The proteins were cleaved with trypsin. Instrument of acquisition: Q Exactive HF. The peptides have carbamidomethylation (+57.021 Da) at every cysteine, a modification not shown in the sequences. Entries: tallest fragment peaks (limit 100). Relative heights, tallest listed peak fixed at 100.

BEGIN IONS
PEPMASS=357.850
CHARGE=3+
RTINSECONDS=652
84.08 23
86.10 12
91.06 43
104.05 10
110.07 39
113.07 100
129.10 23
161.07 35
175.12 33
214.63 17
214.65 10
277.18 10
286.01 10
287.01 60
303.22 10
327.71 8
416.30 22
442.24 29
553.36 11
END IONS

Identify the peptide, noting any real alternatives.
GMDNTHLKR [near certain]

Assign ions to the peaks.
ion	m/z
imm(K-NH3)	84.08
imm(L/I)	86.10
imm(M)	104.05
imm(H)	110.07
a2+	161.07
y1+	175.12
y4++	277.18
y2+	303.22
y5++	327.71
y3+	416.30
y7++	442.24
y4+	553.36

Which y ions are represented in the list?
y1, y2, y3, y4, y5 and y7.

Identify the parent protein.
Electron transfer flavoprotein-ubiquinone oxidoreductase (DPMN_116365, A0A9D4KPP5), residues 379 to 387.